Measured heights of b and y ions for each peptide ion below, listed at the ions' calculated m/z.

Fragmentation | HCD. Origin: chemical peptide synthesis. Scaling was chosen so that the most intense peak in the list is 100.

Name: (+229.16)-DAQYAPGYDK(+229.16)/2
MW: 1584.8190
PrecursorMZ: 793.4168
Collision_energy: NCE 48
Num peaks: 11
345.197 100 b_1
376.276 40 y_1
416.234 53 b_2
491.303 7 y_2
544.293 64 b_3
654.366 2 y_3
707.356 13 b_4
711.387 3 y_4
778.393 3 b_5
808.440 9 y_5
879.477 1 y_6

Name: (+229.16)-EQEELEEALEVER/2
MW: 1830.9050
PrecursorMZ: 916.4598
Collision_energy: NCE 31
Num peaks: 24
175.119 100 y_1
304.162 9 y_2
359.213 73 b_1
403.230 61 y_3
487.271 33 b_2
532.273 10 y_4
616.314 38 b_3
645.357 9 y_5
716.394 52 y_6
745.357 64 b_4
845.436 41 y_7
858.441 44 b_5
974.479 22 y_8
987.483 55 b_6
1087.563 41 y_9
1116.526 60 b_7
1187.563 56 b_8
1216.606 44 y_10
1300.647 25 b_9
1345.648 31 y_11
1429.690 52 b_10
1473.707 48 y_12
1528.758 15 b_11
1657.801 36 b_12

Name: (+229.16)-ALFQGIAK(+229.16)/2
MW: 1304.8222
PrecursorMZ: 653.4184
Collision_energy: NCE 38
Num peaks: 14
301.207 100 b_1
376.276 91 y_1
414.291 89 b_2
447.313 70 y_2
560.397 19 y_3
561.360 57 b_3
617.418 78 y_4
689.418 42 b_4
745.477 44 y_5
746.440 38 b_5
859.524 34 b_6
892.545 51 y_6
930.561 21 b_7
1005.629 24 y_7

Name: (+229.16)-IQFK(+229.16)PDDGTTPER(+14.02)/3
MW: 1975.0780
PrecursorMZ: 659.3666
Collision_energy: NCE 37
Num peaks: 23
189.135 100 y_1
343.254 42 b_1
415.230 13 y_3
471.313 29 b_2
488.323 60 b_4++
516.278 6 y_4
536.850 1 b_5++
594.363 63 b_6++
617.325 2 y_5
618.381 11 b_3
651.877 68 b_7++
674.347 77 y_6
679.859 10 y_10++
680.387 12 b_8++
730.911 13 b_9++
753.393 8 y_11++
781.435 16 b_10++
789.374 36 y_7
817.423 16 y_12++
894.483 11 b_12++
904.401 3 y_8
975.639 2 b_4
1001.453 31 y_9

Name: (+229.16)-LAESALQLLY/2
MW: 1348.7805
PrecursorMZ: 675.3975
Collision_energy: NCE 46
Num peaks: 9
182.081 4 y_1
295.165 2 y_2
343.254 14 b_1
414.291 13 b_2
543.334 27 b_3
630.366 62 b_4
701.403 100 b_5
814.487 26 b_6
942.546 9 b_7

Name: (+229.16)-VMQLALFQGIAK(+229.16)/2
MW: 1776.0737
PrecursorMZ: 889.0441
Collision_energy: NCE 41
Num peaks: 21
329.239 82 b_1
376.276 54 y_1
447.313 53 y_2
460.279 62 b_2
560.397 3 y_3
588.338 100 b_3
617.418 36 y_4
701.422 62 b_4
745.477 19 y_5
772.459 76 b_5
885.543 33 b_6
892.545 20 y_6
1005.629 11 y_7
1032.611 10 b_7
1076.667 9 y_8
1160.670 5 b_8
1189.751 3 y_9
1217.691 5 b_9
1317.809 1 y_10
1330.775 1 b_10
1448.850 2 y_11

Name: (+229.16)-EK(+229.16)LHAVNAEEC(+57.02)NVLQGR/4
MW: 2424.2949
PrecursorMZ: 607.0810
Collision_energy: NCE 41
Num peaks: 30
175.119 16 y_1
232.140 13 y_2
322.876 31 b_4+++
346.555 23 b_5+++
358.739 11 b_2++
359.213 6 b_1
360.199 24 y_3
379.578 6 b_6+++
415.281 48 b_3++
417.592 37 b_7+++
441.271 15 b_8+++
473.283 62 y_4
483.810 100 b_4++
519.329 85 b_5++
568.863 36 b_6++
572.352 19 y_5
625.885 61 b_7++
661.403 27 b_8++
686.394 21 y_6
716.471 4 b_2
725.925 23 b_9++
790.446 12 b_10++
829.555 4 b_3
846.425 18 y_7
927.483 5 b_12++
966.614 2 b_4
975.468 12 y_8
1037.651 2 b_5
1104.510 2 y_9
1289.590 2 y_11

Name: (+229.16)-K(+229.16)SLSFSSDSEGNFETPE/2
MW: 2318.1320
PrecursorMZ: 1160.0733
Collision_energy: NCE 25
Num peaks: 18
245.113 25 y_2
346.161 11 y_3
587.428 3 b_1
622.272 1 y_5
655.871 6 b_8++
763.909 4 b_10++
787.544 2 b_3
792.419 1 b_11++
849.441 10 b_12++
874.576 2 b_4
922.975 16 b_13++
987.496 38 b_14++
1009.411 2 y_9
1021.645 2 b_5
1038.020 100 b_15++
1108.677 1 b_6
1310.736 5 b_8
1526.810 2 b_10